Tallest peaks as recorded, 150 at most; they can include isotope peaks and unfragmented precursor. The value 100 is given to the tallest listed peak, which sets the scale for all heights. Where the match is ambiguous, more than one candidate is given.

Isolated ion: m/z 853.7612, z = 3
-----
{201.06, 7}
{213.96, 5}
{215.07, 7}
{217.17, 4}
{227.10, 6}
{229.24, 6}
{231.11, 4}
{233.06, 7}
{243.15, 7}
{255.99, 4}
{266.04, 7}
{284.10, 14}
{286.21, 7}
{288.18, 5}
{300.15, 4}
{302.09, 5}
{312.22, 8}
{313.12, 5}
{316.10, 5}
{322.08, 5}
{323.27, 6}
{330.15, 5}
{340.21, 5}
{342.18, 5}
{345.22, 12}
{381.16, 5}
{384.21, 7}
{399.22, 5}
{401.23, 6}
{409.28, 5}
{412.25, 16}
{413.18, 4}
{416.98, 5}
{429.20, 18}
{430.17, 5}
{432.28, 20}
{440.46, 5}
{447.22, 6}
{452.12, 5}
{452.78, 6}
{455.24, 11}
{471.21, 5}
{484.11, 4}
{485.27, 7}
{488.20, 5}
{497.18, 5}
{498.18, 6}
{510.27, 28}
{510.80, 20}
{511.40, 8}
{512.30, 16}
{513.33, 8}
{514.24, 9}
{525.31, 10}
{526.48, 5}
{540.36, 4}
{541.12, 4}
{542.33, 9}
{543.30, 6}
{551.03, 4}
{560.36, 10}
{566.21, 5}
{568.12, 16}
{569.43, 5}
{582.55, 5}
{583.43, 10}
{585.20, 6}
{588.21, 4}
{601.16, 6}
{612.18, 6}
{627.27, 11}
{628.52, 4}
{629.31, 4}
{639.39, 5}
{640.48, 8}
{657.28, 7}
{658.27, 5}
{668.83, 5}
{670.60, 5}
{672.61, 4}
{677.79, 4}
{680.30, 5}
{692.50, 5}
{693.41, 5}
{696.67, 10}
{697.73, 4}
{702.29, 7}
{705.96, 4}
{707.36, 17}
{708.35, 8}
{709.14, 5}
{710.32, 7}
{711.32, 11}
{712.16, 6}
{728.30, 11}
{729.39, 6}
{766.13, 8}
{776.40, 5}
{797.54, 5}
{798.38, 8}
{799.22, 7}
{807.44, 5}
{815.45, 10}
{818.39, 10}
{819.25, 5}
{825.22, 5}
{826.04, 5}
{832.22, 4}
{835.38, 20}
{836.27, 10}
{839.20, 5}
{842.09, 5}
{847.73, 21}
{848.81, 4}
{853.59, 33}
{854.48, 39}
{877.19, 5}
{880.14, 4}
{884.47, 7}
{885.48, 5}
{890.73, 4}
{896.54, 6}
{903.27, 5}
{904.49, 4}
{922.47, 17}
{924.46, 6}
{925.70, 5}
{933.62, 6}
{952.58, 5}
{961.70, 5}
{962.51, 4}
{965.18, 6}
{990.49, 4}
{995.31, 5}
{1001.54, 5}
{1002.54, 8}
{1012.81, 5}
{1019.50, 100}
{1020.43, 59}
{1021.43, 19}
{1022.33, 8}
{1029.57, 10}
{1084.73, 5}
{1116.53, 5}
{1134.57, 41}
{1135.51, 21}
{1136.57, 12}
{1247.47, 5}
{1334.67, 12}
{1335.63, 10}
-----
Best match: GASNVLDASVDPVSIDPSQFQGSLR
Chance of being right: 99%
PTMs: none | Explained intensity: 44% | Bond coverage: 16 of 24 | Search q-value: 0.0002
What each peak is: {"288.18": "y2", "330.15": "b4", "412.25": "b5-NH3", "413.18": "b5-NH3 isotope", "429.20": "b5", "430.17": "b5 isotope", "432.28": "y4", "510.27": "y9++", "514.24": "a6", "525.31": "b6-NH3", "542.33": "b6", "560.36": "y5", "657.28": "b7", "707.36": "y6", "708.35": "y6 isotope", "710.32": "b8-H2O", "711.32": "b8-NH3", "712.16": "b8-NH3 isotope", "728.30": "b8", "729.39": "b8 isotope", "766.13": "y14++", "798.38": "b9-NH3", "815.45": "b9", "818.39": "y7-NH3", "819.25": "y7-NH3 isotope", "835.38": "y7", "836.27": "y7 isotope", "847.73": "precursor-H2O+++", "922.47": "y8", "1002.54": "y9-NH3", "1019.50": "y9", "1020.43": "y9 isotope", "1029.57": "b11", "1116.53": "y10-H2O", "1134.57": "y10", "1135.51": "y10 isotope", "1334.67": "y12", "1335.63": "y12 isotope"}

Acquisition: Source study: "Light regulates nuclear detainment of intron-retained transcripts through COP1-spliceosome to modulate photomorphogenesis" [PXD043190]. Sampled organism(s): Arabidopsis thaliana. Sample details: genotype: DCS6 overexpression (YFP tag); treatment: immunoprecipitation bait DCS6 (YFP tag). Cleaved with trypsin. These are HCD spectra acquired on Orbitrap Fusion. Fragments were measured at unit resolution, so match them within 0.5 m/z.